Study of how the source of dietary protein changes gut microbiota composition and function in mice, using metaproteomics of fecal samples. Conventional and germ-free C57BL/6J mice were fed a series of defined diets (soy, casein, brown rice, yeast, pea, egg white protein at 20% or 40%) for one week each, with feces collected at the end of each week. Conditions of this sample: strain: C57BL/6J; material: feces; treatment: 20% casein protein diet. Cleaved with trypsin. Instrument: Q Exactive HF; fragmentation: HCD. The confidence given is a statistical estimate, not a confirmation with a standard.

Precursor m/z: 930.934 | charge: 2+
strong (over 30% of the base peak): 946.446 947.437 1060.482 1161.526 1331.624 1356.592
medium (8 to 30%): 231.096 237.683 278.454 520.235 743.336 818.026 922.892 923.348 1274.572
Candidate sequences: {"TENGQGLTNPTLDDTER": 0.90}
Modifications: none
Theoretical neutral mass: 1859.8497 Da
Matched intensity: 59%
Cleavages seen: 6 of 16
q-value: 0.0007
Protein match: Lactase/phlorizin hydrolase (Lct, F8VPT3)
Peak identities: b2 = 231.096, y4 = 520.235, y8 = 946.446, y9 = 1060.482, y10 = 1161.526, y12 = 1331.624